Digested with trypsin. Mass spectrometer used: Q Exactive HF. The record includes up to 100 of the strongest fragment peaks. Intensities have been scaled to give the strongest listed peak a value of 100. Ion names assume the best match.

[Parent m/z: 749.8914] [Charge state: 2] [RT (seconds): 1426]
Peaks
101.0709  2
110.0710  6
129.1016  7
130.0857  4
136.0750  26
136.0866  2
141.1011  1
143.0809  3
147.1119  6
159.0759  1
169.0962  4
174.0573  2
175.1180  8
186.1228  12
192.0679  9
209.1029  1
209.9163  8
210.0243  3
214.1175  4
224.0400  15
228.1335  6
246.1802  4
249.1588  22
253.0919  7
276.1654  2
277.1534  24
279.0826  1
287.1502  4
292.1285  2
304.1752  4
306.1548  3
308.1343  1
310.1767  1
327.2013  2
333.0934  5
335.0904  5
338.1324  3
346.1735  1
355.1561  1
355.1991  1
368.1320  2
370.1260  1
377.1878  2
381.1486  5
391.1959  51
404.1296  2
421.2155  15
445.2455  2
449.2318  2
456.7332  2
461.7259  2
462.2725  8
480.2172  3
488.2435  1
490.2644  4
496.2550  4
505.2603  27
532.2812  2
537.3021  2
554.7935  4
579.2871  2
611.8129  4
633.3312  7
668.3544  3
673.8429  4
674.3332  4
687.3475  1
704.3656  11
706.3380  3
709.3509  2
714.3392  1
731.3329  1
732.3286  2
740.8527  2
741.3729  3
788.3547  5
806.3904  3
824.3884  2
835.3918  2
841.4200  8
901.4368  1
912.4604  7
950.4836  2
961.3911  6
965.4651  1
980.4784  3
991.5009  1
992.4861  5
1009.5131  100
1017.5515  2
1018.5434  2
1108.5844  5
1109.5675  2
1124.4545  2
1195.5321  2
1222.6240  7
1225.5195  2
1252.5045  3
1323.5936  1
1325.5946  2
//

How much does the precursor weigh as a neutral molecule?
Evaluating 2 × (m/z − 1.00728) gives 1497.768 Da.

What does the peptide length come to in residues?
A total of 14 residues.

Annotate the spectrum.
y1 at 175.1180, y5 at 532.2812, y6 at 633.3312, y7 at 704.3656, y8 at 841.4200, y8^2+ at 421.2155, y9 at 912.4604, y9^2+ at 456.7332, y10 at 1009.5131, y10^2+ at 505.2603, y11 at 1108.5844, y11^2+ at 554.7935, y12 at 1222.6240, y12^2+ at 611.8129, y13^2+ at 668.3544, b2 at 277.1534, b3 at 391.1959, b4 at 490.2644, y10-18 at 991.5009, y10-17 at 992.4861, y10-18^2+ at 496.2550, a2 at 249.1588, a4 at 462.2725, prec-17^2+ at 741.3729, PA-28 internal at 141.1011, PA internal at 169.0962, NV-28 internal at 186.1228, AH internal at 209.1029, NV internal at 214.1175, LN internal at 228.1335, PAH internal at 306.1548, LNV internal at 327.2013, H immonium at 110.0710, Y immonium at 136.0750

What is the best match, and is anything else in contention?
YLNVPAHATNGSVR [99%]
Another precursor seems to contribute: FRPGTDDGDYQVK, charge 2, m/z 749.35; its peaks: y1 at 147.1119, y2 at 246.1802, b2 at 304.1752, y4 at 537.3021, y6 at 709.3509, b9 at 961.3911, b10 at 1124.4545